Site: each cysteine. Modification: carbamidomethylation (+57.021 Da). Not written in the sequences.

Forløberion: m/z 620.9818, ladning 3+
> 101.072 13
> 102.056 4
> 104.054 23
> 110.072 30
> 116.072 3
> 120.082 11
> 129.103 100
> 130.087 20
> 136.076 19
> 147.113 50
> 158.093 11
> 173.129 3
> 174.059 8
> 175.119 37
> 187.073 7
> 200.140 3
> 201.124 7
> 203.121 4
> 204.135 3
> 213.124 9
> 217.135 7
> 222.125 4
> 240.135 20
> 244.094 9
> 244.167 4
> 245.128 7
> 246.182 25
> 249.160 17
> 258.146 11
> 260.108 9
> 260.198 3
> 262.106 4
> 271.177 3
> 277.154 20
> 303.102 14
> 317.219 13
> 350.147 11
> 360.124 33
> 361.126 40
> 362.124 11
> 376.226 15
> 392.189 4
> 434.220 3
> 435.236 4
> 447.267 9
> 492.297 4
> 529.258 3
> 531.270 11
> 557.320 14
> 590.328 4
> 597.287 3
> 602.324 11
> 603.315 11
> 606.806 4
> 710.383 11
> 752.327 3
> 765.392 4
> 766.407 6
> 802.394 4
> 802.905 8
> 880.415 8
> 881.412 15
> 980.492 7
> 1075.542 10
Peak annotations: 147.113 -> y1 | 246.182 -> y2 | 244.167 -> y4++ | 1075.542 -> y10 | 606.806 -> y11++ | 802.394 -> y14++ | 258.146 -> b2 | 129.103 -> y1-H2O | 130.087 -> y1-NH3 | 240.135 -> b2-H2O | 529.258 -> int PFFH | 101.072 -> immonium Q | 102.056 -> immonium E | 110.072 -> immonium H | 120.082 -> immonium F
Best hit: KEPFFHGQSNSDQLVK (0.90)
Mods: none
Elemental formula: C83H125N23O26
Theoretical neutral mass: 1859.9166 Da
Error: +3.7 ppm
Share of listed intensity explained: 38%
Bonds covered: 6 of 15
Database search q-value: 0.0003
Taxon: Neurospora crassa

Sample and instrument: The sample was prepared from Neurospora crassa. Sample details: strain: FGSC 2489; genotype: wild type; medium: Vogel's salts, pre-grown on 2% sucrose; treatment: D-xylose; dose: 2 mM; time: 2 minute. The protease used was trypsin. Recorded on Q Exactive.